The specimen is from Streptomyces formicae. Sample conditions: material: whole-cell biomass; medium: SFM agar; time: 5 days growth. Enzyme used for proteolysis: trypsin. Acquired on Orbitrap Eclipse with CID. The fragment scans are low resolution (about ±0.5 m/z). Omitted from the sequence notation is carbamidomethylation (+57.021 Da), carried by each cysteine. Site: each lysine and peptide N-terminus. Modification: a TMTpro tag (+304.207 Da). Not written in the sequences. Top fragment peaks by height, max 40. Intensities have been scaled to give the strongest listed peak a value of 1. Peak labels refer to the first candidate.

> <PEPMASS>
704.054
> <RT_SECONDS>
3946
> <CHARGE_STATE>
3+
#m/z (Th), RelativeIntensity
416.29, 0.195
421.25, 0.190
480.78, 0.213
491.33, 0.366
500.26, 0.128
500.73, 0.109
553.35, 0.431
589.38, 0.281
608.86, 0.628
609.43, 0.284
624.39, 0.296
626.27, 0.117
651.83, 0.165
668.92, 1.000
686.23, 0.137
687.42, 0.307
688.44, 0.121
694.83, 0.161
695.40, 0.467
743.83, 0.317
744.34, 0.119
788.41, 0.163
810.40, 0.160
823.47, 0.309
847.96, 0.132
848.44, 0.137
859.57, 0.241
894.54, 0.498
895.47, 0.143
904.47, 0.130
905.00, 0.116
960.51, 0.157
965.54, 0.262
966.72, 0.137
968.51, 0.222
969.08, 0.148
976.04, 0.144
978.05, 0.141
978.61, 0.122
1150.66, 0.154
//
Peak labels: 416.29 y3 +LQR; 553.35 y4 +H; 624.39 y5 +A; 695.40 y6 +A; 823.47 y7 +Q; 894.54 y8 +A; 965.54 y9 +A; 1150.66 y11 +GQ; 626.27 y12++ +T; 810.40 y16++; 491.33 b1 +W; 687.42 b3 +PV; 788.41 b4 +T; 859.57 b5 +A; 960.51 b6 +T; 608.86 b9++ +GQA; 743.83 b12++ +AQA; 848.44 b14++ +AH; 904.47 b15++ +L; 968.51 b16++ +Q; 688.44 b3 isotope; 895.47 y8 isotope; 966.72 y9 isotope
Hits: {"WPVTATGQAAQAAHLQR": "99%"}
Bond coverage: 14 of 16; Taxon: Streptomyces formicae; Residues whose order the peaks leave open: P2-V3, G7-Q8